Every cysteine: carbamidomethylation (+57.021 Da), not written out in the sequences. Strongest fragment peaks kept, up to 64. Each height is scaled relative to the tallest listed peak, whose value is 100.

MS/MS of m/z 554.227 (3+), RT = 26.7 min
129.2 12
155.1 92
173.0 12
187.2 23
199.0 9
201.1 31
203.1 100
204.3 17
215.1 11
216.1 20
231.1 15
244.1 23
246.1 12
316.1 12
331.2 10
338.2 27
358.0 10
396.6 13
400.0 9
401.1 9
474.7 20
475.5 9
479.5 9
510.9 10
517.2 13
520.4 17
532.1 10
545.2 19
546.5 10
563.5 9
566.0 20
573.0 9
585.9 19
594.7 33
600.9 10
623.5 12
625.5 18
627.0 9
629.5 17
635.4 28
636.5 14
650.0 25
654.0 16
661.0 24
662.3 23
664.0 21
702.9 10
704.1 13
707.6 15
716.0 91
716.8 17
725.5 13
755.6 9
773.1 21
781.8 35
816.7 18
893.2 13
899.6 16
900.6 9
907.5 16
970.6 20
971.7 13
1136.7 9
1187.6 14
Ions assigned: 338.2 = y2, 635.4 = y4, 400.0 = y5^2, 899.6 = y6, 970.6 = y7, 566.0 = y8^2, 1187.6 = y9, 594.7 = y9^2, 716.0 = y11^2, 781.8 = y12^2, 231.1 = b2, 662.3 = b11^2, 203.1 = a2, 636.5 = y4 iso1, 900.6 = y6 iso1, 971.7 = y7 iso1
Best match: VMNEGCATYCHYR (confidence 0.99)
Monoisotopic mass: 1659.6592 Da
Bonds covered: 9 of 12
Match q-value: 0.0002
Observed mass: 1659.659 Da
Residues whose order the peaks leave open: N3-E4, C10-H11, Y12-R13

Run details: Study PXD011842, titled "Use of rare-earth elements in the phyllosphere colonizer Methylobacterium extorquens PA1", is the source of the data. Sample organism: Methylorubrum extorquens PA1. The protease used was trypsin. Mass spectrometer: Orbitrap Fusion. Fragmentation method: HCD. Fragment m/z values are accurate only to about 0.5.